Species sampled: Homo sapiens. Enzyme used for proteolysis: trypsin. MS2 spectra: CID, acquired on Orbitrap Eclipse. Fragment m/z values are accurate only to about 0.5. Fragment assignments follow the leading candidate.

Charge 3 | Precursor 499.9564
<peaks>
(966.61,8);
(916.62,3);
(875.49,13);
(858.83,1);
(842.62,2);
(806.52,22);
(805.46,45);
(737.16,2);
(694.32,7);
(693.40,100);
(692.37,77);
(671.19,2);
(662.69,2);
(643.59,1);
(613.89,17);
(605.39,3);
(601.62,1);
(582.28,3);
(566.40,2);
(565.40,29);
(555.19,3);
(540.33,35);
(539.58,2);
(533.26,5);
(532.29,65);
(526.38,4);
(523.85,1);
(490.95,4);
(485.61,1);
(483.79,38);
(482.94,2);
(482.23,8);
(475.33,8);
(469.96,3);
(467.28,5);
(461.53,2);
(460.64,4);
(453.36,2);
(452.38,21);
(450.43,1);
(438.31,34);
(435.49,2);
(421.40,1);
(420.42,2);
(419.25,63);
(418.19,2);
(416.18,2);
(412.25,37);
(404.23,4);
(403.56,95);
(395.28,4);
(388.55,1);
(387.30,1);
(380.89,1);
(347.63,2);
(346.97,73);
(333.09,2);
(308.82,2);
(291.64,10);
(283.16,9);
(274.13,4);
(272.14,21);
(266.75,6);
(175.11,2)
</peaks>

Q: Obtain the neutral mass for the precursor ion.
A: 1496.847 Da, the result of (m/z minus 1.00728) times 3.

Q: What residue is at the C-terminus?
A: R = arginine.

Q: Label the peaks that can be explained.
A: b3 (693.40); y6^2 or b4^2 (403.56); y5 (692.37); y5^2 (346.97); y4 (532.29); y3 (419.25); y6 (805.46); b5^2 (483.79); b6^2 (540.33); b2 (565.40); b1 (452.38); y2 (272.14); b7^2 (613.89); b2^2 (283.16); b5 (966.61); b3 13C (694.32); y4^2 (266.75); y7^2 (467.28); y4 13C (533.26); y3 13C (420.42); y1 (175.11); b2 13C (566.40); b1 13C (453.36)

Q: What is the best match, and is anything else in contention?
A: (tmtpro)-FLQLC(cam)IFPR
ID confidence: 99%